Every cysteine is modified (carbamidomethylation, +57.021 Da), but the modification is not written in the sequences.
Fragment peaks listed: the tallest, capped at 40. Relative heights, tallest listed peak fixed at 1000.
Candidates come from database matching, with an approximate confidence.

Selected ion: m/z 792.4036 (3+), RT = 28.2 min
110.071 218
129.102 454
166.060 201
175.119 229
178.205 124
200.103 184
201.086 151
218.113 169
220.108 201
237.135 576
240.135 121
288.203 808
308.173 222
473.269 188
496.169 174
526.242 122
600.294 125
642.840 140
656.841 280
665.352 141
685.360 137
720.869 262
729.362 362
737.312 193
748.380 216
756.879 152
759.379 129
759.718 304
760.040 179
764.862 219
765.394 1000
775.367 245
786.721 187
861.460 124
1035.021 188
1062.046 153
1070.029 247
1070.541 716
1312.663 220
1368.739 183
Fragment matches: imm. H at 110.071, y1 at 175.119, b2 at 237.135, b3 at 308.173, y11 2+ at 685.360, y6 at 748.380, y19 3+ at 759.379, y19 3+ isotope at 759.718, precursor-NH3 3+ at 786.721, y7 at 861.460, y18 2+ at 1070.029
Rank 1: VHAEQVLNDKENHIETLTER
Posterior probability: 90%
Molecular formula: C100H163N31O36 | Mass error: +0.5 ppm | Explained intensity: 25% | Measured neutral mass: 2374.189 Da | Residues the ladder does not order: E4-D9, K10-H13, E15-E19

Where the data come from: Recorded for this sample: run type: standard. Fragment ions were generated by HCD. No biological sample was used; the peptides were synthesised.